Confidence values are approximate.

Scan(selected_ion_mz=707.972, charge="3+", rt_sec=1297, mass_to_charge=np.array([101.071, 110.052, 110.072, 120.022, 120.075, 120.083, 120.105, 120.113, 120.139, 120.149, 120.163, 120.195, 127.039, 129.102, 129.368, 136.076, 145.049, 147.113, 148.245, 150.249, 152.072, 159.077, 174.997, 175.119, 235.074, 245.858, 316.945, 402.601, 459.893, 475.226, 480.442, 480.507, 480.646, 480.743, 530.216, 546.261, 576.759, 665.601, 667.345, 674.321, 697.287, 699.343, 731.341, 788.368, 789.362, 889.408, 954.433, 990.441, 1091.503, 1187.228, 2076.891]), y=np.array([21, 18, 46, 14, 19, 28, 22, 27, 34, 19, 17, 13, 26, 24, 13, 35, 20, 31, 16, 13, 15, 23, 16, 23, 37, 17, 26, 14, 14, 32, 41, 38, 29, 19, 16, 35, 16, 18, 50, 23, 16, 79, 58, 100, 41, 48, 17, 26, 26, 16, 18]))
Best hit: M(+15.99)STASSTM(+15.99)TTTTTGGGAAGNER
Posterior probability: 90%
Runners-up: none in contention
Mods: oxidation on M1 and oxidation on M8
Elemental formula: C79H136N26O38S2
Calculated mass: 2120.8950 Da
Matched intensity: 27%
Backbone bonds with an ion: 9 of 21
Measured neutral mass: 2120.894 Da
Annotated peaks:
y1	175.12
y4	475.23
y5	546.26
y7	674.32
y8	731.34
y9	788.37
y10	889.41
y12	1091.50
b2	235.07

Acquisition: Sample source (organism): Drosophila melanogaster. The enzyme used for digestion was trypsin. Spectra were recorded on Q Exactive using HCD fragmentation.